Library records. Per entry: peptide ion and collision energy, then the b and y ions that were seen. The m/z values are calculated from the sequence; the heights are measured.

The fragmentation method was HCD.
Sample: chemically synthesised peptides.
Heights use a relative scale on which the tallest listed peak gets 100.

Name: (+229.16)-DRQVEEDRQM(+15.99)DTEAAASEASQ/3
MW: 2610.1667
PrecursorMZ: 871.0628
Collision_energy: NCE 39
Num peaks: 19
147.076 100 y1
234.108 85 y2
305.146 7 y3
345.197 21 b1
429.238 6 b5^2
493.759 5 b6^2
501.298 9 b2
551.272 23 b7^2
693.352 6 b9^2
728.425 3 b4
824.383 17 b11^2
857.468 10 b5
939.428 10 b13^2
974.947 13 b14^2
986.510 10 b6
1010.466 14 b15^2
1045.984 5 b16^2
1101.537 34 b7
1154.021 6 b18^2

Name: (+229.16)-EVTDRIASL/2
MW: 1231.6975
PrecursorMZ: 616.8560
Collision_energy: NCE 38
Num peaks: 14
132.102 18 y1
219.134 54 y2
290.171 6 y3
359.213 60 b1
415.732 86 b5^2
458.281 58 b2
472.274 14 b6^2
507.793 24 b7^2
551.309 30 b8^2
559.356 100 y5
674.356 82 b4
775.431 16 y7
830.457 4 b5
874.499 39 y8

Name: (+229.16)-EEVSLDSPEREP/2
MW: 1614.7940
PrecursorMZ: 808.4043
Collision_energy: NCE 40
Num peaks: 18
116.071 8 y1
359.213 30 b1
401.214 24 y3
488.255 48 b2
530.257 3 y4
587.324 24 b3
627.310 10 y5
674.356 27 b4
686.351 8 b10^2
714.342 100 y6
750.873 4 b11^2
787.440 9 b5
829.369 3 y7
902.467 66 b6
989.499 17 b7
1029.485 10 y9
1128.553 9 y10
1257.596 6 y11

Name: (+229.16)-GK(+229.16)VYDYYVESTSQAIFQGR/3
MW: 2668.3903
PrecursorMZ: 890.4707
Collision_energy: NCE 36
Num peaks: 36
175.119 7 y1
232.140 4 y2
322.728 2 b2^2
360.199 4 y3
372.263 5 b3^2
453.794 5 b4^2
507.267 10 y4
511.308 100 b5^2
592.839 35 b6^2
620.352 7 y5
644.450 2 b2
674.371 46 b7^2
691.389 12 y6
723.905 24 b8^2
743.518 2 b3
788.427 25 b9^2
819.447 8 y7
831.943 8 b10^2
882.466 4 b11^2
906.479 15 y8
925.982 2 b12^2
990.012 4 b13^2
1007.527 11 y9
1021.608 12 b5
1025.530 5 b14^2
1082.072 1 b15^2
1094.559 25 y10
1184.672 6 b6
1223.601 27 y11
1248.147 3 b18^2
1322.670 15 y12
1347.735 4 b7
1446.803 2 b8
1485.733 5 y13
1648.797 10 y14
1763.823 1 y15

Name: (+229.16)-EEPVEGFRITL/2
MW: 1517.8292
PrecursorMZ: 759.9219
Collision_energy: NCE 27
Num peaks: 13
233.150 14 y2
359.213 40 b1
488.255 100 b2
587.309 43 b8^2
643.851 26 b9^2
684.377 15 b4
694.375 44 b10^2
706.425 66 y6
813.419 68 b5
835.467 12 y7
870.441 11 b6
1031.588 66 y9
1160.631 21 y10

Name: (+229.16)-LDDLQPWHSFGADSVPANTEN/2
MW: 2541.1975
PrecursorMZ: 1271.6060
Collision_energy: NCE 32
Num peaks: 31
262.103 2 y2
343.254 4 b1
363.151 2 y3
458.281 13 b2
477.194 5 y4
548.231 1 y5
573.308 30 b3
645.284 100 y6
686.392 11 b4
734.875 4 b10^2
744.352 5 y7
763.385 6 b11^2
798.904 6 b12^2
814.451 50 b5
831.384 1 y8
856.418 20 b13^2
899.934 18 b14^2
911.504 4 b6
949.468 14 b15^2
997.994 3 b16^2
1033.513 4 b17^2
1090.534 4 b18^2
1097.583 13 b7
1141.058 2 b19^2
1205.579 3 b20^2
1234.642 9 b8
1321.674 3 b9
1468.742 1 b10
1525.764 1 b11
1711.828 2 b13
1897.928 2 b15

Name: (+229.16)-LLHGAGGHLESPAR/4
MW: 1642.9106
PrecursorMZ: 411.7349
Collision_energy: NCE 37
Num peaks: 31
172.108 5 y3^2
175.119 39 y1
246.156 6 y2
297.202 31 b3^2
324.857 4 b8^3
325.713 37 b4^2
343.209 26 y3
343.254 79 b1
361.232 11 b5^2
389.742 29 b6^2
396.867 1 y12^3
405.217 9 y7^2
418.253 31 b7^2
430.241 72 y4
433.728 2 y8^2
456.338 100 b2
462.238 4 y9^2
486.782 14 b8^2
497.757 3 y10^2
526.268 6 y11^2
559.283 67 y5
593.397 12 b3
650.419 7 b4
672.367 38 y6
721.456 7 b5
778.477 10 b6
809.426 3 y7
835.499 29 b7
866.448 2 y8
923.469 3 y9
1051.528 1 y11

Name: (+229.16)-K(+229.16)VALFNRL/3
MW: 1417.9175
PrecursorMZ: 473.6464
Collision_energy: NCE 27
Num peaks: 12
132.102 12 y1
294.218 37 b1^2
343.752 52 b2^2
379.270 71 b3^2
416.756 20 y7^2
435.812 100 b4^2
509.347 56 b5^2
549.314 18 y4
566.368 42 b6^2
662.398 26 y5
733.436 25 y6
832.504 21 y7

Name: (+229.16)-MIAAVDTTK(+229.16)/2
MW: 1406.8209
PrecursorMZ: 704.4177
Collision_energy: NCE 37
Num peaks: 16
361.211 100 b1
376.276 57 y1
474.295 56 b2
477.323 22 y2
545.332 55 b3
578.371 65 y3
616.369 53 b4
693.398 36 y4
715.437 24 b5
792.466 21 y5
830.464 39 b6
863.504 29 y6
931.512 7 b7
934.541 30 y7
1032.560 5 b8
1047.625 21 y8

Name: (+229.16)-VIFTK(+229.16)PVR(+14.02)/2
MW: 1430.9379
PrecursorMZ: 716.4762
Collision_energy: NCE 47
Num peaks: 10
189.135 69 y1
329.239 100 b1
385.256 16 y3
442.323 42 b2
524.352 6 b5^2
589.391 22 b3
690.439 19 b4
843.561 5 y5
990.630 6 y6
1103.714 10 y7

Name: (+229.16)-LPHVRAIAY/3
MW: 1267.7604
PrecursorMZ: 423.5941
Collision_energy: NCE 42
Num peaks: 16
182.081 38 y1
253.118 4 y2
289.187 27 b3^2
338.721 4 b4^2
343.254 100 b1
416.771 69 b5^2
440.307 23 b2
452.290 16 b6^2
508.832 8 b7^2
577.366 30 b3
593.341 4 y5
676.434 8 b4
692.409 10 y6
829.468 2 y7
832.535 6 b5
903.573 3 b6

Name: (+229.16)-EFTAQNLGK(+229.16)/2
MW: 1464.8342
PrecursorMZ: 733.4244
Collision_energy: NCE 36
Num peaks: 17
359.213 100 b1
376.276 36 y1
433.297 82 y2
506.281 52 b2
546.381 39 y3
554.322 1 y8^2
607.329 58 b3
660.424 44 y4
678.366 43 b4
788.483 26 y5
806.425 48 b5
859.520 34 y6
920.468 53 b6
960.568 28 y7
1033.552 23 b7
1090.573 13 b8
1107.636 31 y8

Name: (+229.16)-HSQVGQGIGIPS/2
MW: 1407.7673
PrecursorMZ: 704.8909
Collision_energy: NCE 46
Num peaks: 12
203.103 93 y2
367.229 43 b1
433.738 11 b6^2
454.261 37 b2
462.248 18 b7^2
582.320 100 b3
681.388 40 b4
738.410 45 b5
866.468 24 b6
923.490 41 b7
1036.574 5 b8
1093.595 6 b9